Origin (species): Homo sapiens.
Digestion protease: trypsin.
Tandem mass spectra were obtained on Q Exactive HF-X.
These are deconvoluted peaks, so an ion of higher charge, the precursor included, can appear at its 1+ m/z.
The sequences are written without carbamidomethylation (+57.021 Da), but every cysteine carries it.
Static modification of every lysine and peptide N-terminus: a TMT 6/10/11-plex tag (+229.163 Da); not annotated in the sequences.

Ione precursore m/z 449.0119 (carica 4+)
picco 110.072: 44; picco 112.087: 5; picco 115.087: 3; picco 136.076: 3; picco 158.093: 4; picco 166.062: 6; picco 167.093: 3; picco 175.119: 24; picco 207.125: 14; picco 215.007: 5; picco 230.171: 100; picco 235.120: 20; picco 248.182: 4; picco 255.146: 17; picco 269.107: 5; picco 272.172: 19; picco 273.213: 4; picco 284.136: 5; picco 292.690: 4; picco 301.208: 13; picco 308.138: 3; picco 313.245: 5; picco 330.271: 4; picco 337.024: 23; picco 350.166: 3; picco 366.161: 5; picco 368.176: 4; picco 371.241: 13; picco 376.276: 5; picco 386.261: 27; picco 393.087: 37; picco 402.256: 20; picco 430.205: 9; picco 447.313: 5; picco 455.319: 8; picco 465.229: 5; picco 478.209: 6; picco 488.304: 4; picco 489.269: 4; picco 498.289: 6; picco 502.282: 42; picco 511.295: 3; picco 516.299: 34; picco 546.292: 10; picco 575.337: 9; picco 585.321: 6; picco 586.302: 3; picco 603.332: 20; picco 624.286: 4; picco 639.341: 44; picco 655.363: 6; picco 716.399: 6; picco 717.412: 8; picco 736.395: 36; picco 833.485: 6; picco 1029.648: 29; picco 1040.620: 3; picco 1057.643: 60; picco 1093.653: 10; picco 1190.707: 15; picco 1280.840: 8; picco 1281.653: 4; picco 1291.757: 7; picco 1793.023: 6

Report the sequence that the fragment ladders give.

A precursor at m/z 449.0119 with charge 4+ means a neutral mass of 1792.018 Da.

y series, C-terminal residue first, counted from water plus a proton (19.018):
y1 175.119: +156.101 = R
y2 272.172: +97.053 = P
y3 371.241: +99.069 = V
y4 502.282: +131.041 = M
y5 639.341: +137.059 = H
y6 736.395: +97.054 = P
y7 1093.653: +357.258 = K(+229.16)
y8 1190.707: +97.054 = P
Difference between MH+ and the last y ion: 602.32 = a gap, left open

Reading from the N-terminal end, the b series starts at a proton (1.007):
b1 301.208: +300.201 = A with the terminal +229.16
b2 402.256: +101.048 = T
b3 516.299: +114.043 = N
b4 603.332: +87.033 = S
b6 1057.643: +454.311 = a mass that would fit K(+229.16) + P
b8 1291.757: +234.114 = a mass that would fit A + Y, or F + S, or H + P

For the matched peptide, ATNSPKPHMVPR, the calculated mass is 1792.018 Da.

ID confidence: 0.99
Assignments:
y(1)	175.119
y(2)	272.172
y(3)	371.241
y(4)	502.282
y(5)	639.341
y(6)	736.395
y(7)	1093.653
y(8)	1190.707
b(1)	301.208
b(2)	402.256
b(3)	516.299
b(4)	603.332
b(6)	1057.643
b(8)	1291.757
y(1)-NH3	158.093
y(2)-NH3	255.146
b(4)-H2O	585.321
b(4)-NH3	586.302
b(6)-NH3	1040.620
a(1)	273.213
a(3)	488.304
a(4)	575.337
a(6)	1029.648
parent	1793.023
internal PH-CO	207.125
internal PH	235.120
internal HM	269.107
internal PHM	366.161
internal HMV	368.176
internal PK	455.319
internal PHMV	465.229
immonium H	110.072
immonium R-NH3	112.087
cleaved tag	230.171